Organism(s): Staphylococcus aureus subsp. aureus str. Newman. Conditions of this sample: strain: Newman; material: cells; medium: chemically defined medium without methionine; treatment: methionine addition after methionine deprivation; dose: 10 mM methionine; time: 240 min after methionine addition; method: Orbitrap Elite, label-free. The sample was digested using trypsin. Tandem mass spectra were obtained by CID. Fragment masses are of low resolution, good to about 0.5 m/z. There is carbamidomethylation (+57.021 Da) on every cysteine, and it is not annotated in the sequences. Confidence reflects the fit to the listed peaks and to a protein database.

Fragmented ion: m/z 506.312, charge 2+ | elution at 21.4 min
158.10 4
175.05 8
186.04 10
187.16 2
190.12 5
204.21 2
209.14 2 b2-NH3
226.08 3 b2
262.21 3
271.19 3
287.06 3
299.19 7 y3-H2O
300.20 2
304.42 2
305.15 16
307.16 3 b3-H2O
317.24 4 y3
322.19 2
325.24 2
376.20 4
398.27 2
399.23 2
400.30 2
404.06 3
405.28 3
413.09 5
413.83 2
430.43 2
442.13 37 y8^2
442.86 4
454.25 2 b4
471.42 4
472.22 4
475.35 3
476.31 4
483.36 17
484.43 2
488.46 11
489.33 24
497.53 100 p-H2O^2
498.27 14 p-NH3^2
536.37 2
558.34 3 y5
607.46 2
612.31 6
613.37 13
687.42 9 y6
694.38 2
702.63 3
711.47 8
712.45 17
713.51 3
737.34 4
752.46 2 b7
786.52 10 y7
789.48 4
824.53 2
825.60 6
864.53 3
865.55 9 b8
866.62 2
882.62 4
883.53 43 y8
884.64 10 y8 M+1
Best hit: KPVEQLGIK, probability 99%
Formula: C46H82N12O13
Intensity explained: 52%
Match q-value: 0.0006
Protein match: Uncharacterized protein (NWMN_0860, A0A0H3K7T7)
Order not shown by the fragments: Q5-L6